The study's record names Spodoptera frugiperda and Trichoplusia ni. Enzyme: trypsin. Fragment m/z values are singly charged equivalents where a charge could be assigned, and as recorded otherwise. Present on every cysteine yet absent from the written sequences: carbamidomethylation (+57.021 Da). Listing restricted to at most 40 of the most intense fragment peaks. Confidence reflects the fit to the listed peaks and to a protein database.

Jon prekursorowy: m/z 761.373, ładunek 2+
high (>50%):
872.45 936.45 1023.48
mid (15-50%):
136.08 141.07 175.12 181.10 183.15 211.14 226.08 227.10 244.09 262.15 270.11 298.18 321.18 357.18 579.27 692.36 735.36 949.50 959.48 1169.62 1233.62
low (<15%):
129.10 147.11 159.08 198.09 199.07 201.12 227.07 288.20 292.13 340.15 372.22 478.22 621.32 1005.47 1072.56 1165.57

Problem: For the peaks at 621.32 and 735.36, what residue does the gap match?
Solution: Here the gap is 114.04, a match for asparagine (N) with its residue mass of 114.04.

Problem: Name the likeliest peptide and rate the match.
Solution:
1. QDLSETLNSNVSSK - high, 99%

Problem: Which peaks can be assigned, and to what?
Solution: {"y1": 147.11, "y3": 321.18, "y6": 621.32, "y7": 735.36, "y9": 949.50, "y11": 1165.57, "b2": 244.09, "b3": 357.18, "y1-H2O": 129.10, "b2-H2O": 226.08, "b2-NH3": 227.07}